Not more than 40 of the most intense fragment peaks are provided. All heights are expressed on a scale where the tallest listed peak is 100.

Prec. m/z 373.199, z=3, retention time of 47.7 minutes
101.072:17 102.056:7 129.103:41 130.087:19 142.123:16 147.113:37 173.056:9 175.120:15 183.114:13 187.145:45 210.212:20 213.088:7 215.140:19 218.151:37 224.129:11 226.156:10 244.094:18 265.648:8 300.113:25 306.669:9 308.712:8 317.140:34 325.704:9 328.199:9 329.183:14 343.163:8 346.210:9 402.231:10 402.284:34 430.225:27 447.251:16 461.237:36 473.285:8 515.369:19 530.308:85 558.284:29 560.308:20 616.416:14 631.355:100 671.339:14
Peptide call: C(cam)RLQVDQAK
P(correct): 0.99
Alternative assignments: none in contention
Modifications: carbamidomethylation on C1; Molecular formula: C45H80N16O15S; Bond coverage: 7 of 8; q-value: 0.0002; Source protein: Phosphate carrier protein, mitochondrial (Mpcp2, Q9XZE4); Location: 88-96; Residues the ladder does not order: C1-R2
Fragment assignments:
immonium Q: 101.072
y1-H2O: 129.103
y1-NH3: 130.087
y1: 147.113
y2: 218.151
b2-NH3: 300.113
b2: 317.140
y3-H2O: 328.199
b5++: 329.183
internal-QVD: 343.163
y3: 346.210
a3: 402.231
b3: 430.225
y4: 461.237
b4: 558.284
y5: 560.308
y6-NH3: 671.339

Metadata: Sample: Drosophila melanogaster. Digestion: trypsin. Fragmentation method: HCD.